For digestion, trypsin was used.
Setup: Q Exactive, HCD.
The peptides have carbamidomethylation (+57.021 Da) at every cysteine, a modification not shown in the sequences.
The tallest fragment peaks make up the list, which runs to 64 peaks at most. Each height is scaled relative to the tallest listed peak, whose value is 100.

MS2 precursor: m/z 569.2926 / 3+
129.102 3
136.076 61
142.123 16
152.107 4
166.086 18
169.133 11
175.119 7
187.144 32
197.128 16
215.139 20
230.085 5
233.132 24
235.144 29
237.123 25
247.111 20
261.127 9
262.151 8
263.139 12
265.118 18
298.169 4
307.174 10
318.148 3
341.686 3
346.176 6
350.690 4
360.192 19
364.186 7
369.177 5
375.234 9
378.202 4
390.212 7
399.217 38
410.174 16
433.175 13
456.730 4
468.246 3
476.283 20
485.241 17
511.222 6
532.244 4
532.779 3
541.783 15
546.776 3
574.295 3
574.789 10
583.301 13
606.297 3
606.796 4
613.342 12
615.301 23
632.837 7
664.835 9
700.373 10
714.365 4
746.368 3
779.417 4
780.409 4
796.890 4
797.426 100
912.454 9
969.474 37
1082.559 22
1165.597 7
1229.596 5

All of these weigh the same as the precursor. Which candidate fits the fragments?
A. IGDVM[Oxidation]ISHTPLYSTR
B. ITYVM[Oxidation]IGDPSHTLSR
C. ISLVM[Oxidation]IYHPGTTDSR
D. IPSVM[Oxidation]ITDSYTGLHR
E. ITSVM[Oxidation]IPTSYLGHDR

ITYVM[Oxidation]IGDPSHTLSR (B). b and y ions matched: 3 for A, 23 for B, 3 for C, 2 for D and 4 for E.

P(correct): 99%
Peak assignments: {"y7": 797.426, "immonium Y": 136.076, "y7(2+)": 399.217, "y9": 969.474, "a2": 187.144, "int(YV-28)": 235.144, "int(TY-28)": 237.123, "int(M[Oxidation]I-28)": 233.132, "y11(2+)": 615.301, "y10": 1082.559, "y4": 476.283, "b2": 215.139, "int(VM[Oxidation])": 247.111, "b3-18": 360.192, "int(TY)": 265.118, "y9(2+)": 485.241, "b2-18": 197.128, "int(YVM[Oxidation])": 410.174, "y10(2+)": 541.783, "y11-64(2+)": 583.301, "int(M[Oxidation]IGD)": 433.175, "int(YV)": 263.139, "y5": 613.342, "y5(2+)": 307.174, "y6": 700.373, "int(M[Oxidation]I)": 261.127, "y3": 375.234, "y12(2+)": 664.835, "y8": 912.454, "y2": 262.151, "y7-18(2+)": 390.212, "y11-64": 1165.597, "y12-64(2+)": 632.837, "y1": 175.119, "int(TYV)": 364.186, "int(TYV-18)": 346.176, "int(TYVM[Oxidation])": 511.222, "y11": 1229.596, "y7-18": 779.417, "y6(2+)": 350.690, "y5-18(2+)": 298.169, "y8(2+)": 456.730, "b3": 378.202, "y14(2+)": 796.890, "y13-64(2+)": 714.365, "int(M[Oxidation]IG)": 318.148, "b5-18": 606.297, "y10-18(2+)": 532.779, "y6-18(2+)": 341.686, "y13(2+)": 746.368}